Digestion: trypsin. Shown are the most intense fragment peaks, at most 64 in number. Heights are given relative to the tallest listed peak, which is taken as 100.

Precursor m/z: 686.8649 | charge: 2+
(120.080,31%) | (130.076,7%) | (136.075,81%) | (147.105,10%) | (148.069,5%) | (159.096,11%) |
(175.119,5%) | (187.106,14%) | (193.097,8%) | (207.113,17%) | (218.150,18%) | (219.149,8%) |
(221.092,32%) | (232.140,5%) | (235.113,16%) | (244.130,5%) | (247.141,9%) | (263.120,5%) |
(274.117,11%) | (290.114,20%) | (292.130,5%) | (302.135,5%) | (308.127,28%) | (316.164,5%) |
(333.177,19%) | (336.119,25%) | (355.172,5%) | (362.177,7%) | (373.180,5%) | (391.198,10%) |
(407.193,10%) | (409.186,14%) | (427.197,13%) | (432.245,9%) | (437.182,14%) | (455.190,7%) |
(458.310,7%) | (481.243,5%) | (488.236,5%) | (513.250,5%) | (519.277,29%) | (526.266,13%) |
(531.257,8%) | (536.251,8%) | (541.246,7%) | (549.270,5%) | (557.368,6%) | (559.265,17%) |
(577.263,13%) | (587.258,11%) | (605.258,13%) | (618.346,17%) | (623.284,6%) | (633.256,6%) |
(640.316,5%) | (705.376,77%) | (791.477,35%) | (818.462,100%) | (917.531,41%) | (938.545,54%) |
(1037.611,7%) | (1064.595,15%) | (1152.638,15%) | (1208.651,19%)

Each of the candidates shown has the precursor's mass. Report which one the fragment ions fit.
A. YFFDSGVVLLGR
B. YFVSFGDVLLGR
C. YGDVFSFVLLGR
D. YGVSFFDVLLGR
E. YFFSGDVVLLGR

Answer: C, YGDVFSFVLLGR.

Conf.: confident, 99%
What each peak is: immonium F (120.080); immonium Y (136.075); y1 (175.119); a2 (193.097); b2 (221.092); y2 (232.140); a3 (308.127); b3 (336.119); y4 (458.310); internal VFSF (481.243); y7 (791.477); y8 (938.545); y9 (1037.611); y10 (1152.638)